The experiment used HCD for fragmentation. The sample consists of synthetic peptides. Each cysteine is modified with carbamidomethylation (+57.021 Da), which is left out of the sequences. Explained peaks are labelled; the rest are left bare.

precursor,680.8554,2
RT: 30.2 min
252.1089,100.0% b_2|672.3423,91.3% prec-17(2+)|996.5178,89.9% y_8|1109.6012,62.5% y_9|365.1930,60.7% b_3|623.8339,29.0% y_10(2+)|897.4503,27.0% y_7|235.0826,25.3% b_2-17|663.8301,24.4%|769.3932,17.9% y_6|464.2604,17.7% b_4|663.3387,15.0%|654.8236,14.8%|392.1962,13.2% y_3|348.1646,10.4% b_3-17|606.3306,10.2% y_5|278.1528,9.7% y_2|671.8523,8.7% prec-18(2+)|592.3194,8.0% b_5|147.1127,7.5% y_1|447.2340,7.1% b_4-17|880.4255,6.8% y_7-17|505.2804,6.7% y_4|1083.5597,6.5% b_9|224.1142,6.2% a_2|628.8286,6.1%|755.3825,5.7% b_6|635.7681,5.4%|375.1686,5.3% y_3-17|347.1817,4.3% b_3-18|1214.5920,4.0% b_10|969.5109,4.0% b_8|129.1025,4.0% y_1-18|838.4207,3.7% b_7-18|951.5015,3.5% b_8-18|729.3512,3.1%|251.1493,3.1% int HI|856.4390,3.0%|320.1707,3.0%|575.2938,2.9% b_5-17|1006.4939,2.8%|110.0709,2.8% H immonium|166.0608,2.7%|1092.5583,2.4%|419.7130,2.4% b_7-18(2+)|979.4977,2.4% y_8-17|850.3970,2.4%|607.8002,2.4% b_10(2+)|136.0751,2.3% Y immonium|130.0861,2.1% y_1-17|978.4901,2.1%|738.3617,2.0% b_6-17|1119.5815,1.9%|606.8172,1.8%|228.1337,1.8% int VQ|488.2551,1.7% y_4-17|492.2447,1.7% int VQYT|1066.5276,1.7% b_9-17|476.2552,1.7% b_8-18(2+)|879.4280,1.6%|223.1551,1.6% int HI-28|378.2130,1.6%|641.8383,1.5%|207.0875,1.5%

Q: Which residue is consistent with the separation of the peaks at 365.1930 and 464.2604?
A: Taking the difference yields 99.0674, in agreement with valine (V), residue mass 99.0684.

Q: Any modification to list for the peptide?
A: No modification to report.

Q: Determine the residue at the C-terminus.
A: Lysine, i.e. K.

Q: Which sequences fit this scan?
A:
#1 NHIVQYTLNMK, 99%

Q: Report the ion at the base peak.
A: m/z 252.1089 is assigned as b_2, that is, the first 2 residues (NH), charge 1+.